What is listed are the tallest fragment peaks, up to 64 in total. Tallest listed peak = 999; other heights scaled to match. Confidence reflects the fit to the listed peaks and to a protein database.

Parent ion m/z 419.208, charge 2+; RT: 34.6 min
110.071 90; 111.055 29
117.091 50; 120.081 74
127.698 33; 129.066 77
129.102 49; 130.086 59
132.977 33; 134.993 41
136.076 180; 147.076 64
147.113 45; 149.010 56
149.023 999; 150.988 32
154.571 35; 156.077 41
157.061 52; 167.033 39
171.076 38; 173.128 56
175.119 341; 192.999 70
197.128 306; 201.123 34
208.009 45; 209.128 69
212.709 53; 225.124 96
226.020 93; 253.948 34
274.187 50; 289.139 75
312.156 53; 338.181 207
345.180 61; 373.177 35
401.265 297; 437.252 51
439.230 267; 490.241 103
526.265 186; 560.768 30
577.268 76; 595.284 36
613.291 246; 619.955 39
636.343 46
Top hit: [Gln->pyro-Glu]-QLSSTYR
Match confidence: 99%
Alternative assignments: -
Molecular formula: C36H56N10O13; Calculated monoisotopic mass: 836.4028 Da; Cleavages seen: 5 of 6; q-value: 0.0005; Neutral mass: 836.401 Da; Order not fixed by the main ion series: Q1-L2
Ions assigned: y1+ 175.119 | a2+ 197.128 | y3+ 439.230 | y5+ 613.291 | y2+ 338.181 | y4+ 526.265 | imm Y 136.076 | b2+ 225.124 | b3+ 312.156 | y5-H2O+ 595.284

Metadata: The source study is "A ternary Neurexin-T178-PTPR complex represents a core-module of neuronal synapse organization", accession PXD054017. Organisms in this study: Mus musculus and Rattus norvegicus. Sample conditions: genotype: T178B knockdown (shRNA); treatment: affinity purification with anti-PTPRS; method: Q Exactive HF-X, HCD top25. Proteins were digested with trypsin.